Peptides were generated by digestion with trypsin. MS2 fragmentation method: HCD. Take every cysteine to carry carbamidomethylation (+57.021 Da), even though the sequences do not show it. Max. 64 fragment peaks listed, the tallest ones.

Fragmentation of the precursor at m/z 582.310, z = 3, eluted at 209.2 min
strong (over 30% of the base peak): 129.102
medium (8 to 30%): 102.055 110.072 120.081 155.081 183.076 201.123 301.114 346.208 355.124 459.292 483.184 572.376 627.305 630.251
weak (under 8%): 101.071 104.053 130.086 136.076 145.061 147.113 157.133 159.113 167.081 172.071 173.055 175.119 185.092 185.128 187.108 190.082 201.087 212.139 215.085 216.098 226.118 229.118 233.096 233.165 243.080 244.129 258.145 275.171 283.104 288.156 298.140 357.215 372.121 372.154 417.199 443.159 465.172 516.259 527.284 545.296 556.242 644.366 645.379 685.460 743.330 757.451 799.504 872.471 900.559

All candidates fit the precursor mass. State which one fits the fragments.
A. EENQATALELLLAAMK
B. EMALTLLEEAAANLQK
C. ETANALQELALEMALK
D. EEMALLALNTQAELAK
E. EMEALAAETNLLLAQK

EMEALAAETNLLLAQK, choice E. How many b and y ions match? 1 for A, 3 for B, 1 for C, 1 for D and 8 for E.

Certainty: 0.99
Matched peaks:
m/z 147.113: y1
m/z 275.171: y2
m/z 346.208: y3
m/z 459.292: y4
m/z 572.376: y5
m/z 685.460: y6
m/z 799.504: y7
m/z 900.559: y8
m/z 129.102: y1-H2O
m/z 130.086: y1-NH3
m/z 258.145: y2-NH3
m/z 243.080: b2-H2O
m/z 372.121: b3-H2O
m/z 443.159: b4-H2O
m/z 556.242: b5-H2O
m/z 102.055: a1
m/z 233.096: a2
m/z 101.071: immonium Q
m/z 104.053: immonium M